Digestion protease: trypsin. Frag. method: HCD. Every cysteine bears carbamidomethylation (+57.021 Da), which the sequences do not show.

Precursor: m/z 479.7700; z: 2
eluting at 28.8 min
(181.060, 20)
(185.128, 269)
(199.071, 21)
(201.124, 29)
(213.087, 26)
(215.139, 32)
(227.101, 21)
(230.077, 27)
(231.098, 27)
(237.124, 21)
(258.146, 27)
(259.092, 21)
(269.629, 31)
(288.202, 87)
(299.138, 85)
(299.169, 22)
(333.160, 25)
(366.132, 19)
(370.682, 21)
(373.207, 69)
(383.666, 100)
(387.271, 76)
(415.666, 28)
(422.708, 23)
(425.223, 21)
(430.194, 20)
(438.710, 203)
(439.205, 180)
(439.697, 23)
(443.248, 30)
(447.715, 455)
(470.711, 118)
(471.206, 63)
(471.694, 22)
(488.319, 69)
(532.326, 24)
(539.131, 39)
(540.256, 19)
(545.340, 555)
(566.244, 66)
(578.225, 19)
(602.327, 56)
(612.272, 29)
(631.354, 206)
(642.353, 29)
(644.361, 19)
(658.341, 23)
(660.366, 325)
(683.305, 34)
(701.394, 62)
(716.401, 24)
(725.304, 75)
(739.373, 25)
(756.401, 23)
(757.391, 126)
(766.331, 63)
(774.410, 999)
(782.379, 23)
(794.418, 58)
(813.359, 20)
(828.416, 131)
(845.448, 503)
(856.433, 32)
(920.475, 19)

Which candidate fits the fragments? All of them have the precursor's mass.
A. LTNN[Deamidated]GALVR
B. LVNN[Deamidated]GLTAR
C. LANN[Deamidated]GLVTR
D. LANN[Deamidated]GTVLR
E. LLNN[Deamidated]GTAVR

Candidate D, LANN[Deamidated]GTVLR.

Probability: 99%
Fragment assignments: 288.202 = y2; 387.271 = y3; 488.319 = y4; 545.340 = y5; 660.366 = y6; 774.410 = y7; 845.448 = y8; 185.128 = b2; 299.169 = b3; 642.353 = y6-H2O; 756.401 = y7-H2O; 757.391 = y7-NH3; 828.416 = y8-NH3; 201.124 = internal TV; 230.077 = internal NN[Deamidated]; 258.146 = internal GTV